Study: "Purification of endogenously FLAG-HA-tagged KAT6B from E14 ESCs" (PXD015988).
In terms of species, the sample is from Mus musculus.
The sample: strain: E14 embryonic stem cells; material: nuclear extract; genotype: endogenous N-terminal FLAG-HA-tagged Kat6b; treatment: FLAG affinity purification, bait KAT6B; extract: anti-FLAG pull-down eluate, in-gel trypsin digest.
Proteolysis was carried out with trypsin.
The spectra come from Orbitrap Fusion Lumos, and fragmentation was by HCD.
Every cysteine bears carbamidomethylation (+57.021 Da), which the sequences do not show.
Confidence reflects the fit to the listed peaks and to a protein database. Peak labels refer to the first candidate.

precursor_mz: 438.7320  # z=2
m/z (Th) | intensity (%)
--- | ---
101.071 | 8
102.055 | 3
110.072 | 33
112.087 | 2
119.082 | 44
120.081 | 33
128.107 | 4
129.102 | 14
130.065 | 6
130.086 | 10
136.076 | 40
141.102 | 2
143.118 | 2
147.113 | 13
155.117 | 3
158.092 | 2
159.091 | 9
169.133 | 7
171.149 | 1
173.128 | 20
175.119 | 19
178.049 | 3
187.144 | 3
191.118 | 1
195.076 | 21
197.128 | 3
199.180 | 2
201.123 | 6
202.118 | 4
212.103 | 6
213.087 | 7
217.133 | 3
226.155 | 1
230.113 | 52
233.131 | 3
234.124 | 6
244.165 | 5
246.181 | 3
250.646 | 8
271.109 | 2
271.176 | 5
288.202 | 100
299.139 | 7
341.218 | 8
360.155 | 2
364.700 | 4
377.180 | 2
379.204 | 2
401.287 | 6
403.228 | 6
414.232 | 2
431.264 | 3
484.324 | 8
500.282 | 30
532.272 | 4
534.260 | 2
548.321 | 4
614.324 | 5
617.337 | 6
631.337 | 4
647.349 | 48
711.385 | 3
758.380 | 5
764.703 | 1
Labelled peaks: 175.119 is y1 +R | 288.202 is y2 +L | 403.228 is y3 +D | 500.282 is y4 +P | 250.646 is y4^2+ | 647.349 is y5 +F | 230.113 is b2 +TQ | 377.180 is b3 +F | 158.092 is y1-NH3 | 271.176 is y2-NH3 | 758.380 is y6-NH3 | 379.204 is y6-H2O^2+ | 212.103 is b2-H2O | 213.087 is b2-NH3 | 360.155 is b3-NH3 | 202.118 is a2 | 101.071 is Imm-Q | 112.087 is Imm-R-NH3 | 120.081 is Imm-F
Putative peptide: TQFPDLR
Assignment confidence: 99%
Calculated mass: 875.4501 Da; Matched intensity: 50%; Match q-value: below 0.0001